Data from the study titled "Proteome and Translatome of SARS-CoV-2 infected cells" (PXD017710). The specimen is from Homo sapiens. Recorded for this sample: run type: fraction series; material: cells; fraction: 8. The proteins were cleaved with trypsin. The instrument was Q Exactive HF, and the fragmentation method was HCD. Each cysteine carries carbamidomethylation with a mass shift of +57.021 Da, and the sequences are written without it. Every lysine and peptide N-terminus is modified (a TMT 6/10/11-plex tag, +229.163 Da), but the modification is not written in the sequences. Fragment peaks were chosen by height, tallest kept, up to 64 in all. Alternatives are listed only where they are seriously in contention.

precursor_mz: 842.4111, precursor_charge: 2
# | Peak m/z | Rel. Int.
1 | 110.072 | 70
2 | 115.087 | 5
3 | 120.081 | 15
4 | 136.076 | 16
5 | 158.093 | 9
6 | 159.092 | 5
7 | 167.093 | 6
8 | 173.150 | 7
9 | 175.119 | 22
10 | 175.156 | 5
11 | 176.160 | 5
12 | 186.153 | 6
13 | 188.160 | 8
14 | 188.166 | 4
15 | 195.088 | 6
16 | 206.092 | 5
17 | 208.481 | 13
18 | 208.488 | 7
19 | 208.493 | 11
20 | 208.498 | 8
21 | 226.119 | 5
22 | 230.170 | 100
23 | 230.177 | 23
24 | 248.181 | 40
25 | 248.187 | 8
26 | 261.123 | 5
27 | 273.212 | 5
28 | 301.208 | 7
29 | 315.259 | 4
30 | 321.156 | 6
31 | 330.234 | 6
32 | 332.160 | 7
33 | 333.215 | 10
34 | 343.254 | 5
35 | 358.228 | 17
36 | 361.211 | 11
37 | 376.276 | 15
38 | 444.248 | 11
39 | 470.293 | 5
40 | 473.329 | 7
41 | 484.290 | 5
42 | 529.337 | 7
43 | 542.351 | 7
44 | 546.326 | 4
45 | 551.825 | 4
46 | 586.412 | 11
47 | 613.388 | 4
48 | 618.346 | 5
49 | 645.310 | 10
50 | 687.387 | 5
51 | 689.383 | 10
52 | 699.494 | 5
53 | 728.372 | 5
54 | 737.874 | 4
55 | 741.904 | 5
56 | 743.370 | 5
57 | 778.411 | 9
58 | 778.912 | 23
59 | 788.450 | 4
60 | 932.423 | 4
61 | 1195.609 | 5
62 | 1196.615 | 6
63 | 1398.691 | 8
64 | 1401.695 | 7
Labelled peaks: 175.119 is y1 +R; 728.372 is y6; 361.211 is b1 +M; 158.093 is y1-NH3; 321.156 is y2-NH3; 444.248 is b2-CH4SO; 333.215 is a1; 120.081 is imm F; 136.076 is imm Y; 230.170 is cleaved tag
Suggested sequence: MM(ox)LM(ox)STATAFYR
Certainty: favoured